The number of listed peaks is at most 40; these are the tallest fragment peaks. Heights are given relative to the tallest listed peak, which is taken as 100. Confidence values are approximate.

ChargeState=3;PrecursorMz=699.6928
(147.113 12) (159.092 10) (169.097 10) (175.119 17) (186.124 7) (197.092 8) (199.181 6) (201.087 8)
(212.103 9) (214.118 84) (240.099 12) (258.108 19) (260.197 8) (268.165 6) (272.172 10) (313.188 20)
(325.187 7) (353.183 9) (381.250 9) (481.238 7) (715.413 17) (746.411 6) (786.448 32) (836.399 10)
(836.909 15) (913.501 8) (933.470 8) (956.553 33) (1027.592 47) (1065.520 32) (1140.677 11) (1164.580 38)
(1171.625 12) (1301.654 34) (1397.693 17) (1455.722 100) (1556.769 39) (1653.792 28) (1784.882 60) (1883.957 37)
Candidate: VNVIDTPGHVD(+57.02)FTIEVER
Estimated probability: 0.55
Alternatives: VNVIDTPGHVDFTIE(+57.02)VER [0.10]; VNVIDTPGHVDFTIEVE(+57.02)R [0.05]
Annotation (first sequence): 175.119 y_1 | 746.411 y_6 | 1065.520 y_8 | 1164.580 y_9 | 1301.654 y_10 | 1455.722 y_12 | 1556.769 y_13 | 836.399 y_14++ | 1784.882 y_15 | 1883.957 y_16 | 214.118 b_2 | 313.188 b_3 | 933.470 b_9 | 1653.792 y_14-H2O | 197.092 b_2-NH3 | 186.124 a_2

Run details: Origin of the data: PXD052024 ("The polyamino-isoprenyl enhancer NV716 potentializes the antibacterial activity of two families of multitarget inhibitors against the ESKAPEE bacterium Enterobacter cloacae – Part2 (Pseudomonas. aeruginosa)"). Source organism: Pseudomonas aeruginosa BWHPSA046. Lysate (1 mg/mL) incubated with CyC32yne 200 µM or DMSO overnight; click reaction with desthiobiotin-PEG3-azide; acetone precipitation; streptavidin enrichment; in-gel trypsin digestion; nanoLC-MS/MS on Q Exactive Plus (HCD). Sample details: strain: PAO1; material: total cell lysate; extract: streptavidin enrichment of desthiobiotin-clicked proteins. Digested with trypsin. The mass spectrometer used for acquisition was Q Exactive Plus. The software merged each recognised isotope cluster into one peak at charge 1.